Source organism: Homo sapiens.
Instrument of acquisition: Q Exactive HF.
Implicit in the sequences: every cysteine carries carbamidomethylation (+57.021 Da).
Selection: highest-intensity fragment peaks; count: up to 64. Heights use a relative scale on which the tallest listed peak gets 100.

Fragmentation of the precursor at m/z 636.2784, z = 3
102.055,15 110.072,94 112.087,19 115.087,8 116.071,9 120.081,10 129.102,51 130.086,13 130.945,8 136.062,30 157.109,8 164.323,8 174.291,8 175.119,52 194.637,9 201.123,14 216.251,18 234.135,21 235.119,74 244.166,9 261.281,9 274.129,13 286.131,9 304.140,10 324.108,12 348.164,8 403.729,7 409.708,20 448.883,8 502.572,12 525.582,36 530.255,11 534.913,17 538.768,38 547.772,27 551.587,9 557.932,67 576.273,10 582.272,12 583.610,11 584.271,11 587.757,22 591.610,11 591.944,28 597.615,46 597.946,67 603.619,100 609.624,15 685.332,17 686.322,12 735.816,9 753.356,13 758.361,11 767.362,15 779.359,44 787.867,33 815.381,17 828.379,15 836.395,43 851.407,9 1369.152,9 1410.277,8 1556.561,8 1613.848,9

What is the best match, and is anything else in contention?
HPS[Phospho]WRSEETQERER (confidence 98%)

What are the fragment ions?
| m/z | ion |
|---|---|
| 102.055 | imm(E) |
| 110.072 | imm(H) |
| 112.087 | imm(R-NH3) |
| 157.109 | y1-H2O |
| 175.119 | y1 |
| 235.119 | b2 |
| 304.140 | b3-H3PO4 |
| 409.708 | y6(2+) |
| 502.572 | y11(3+) |
| 582.272 | y9(2+) |
| 603.619 | precursor-H3PO4(3+) |
| 753.356 | y11(2+) |
| 787.867 | y12-H3PO4(2+) |
| 836.395 | y13-H3PO4(2+) |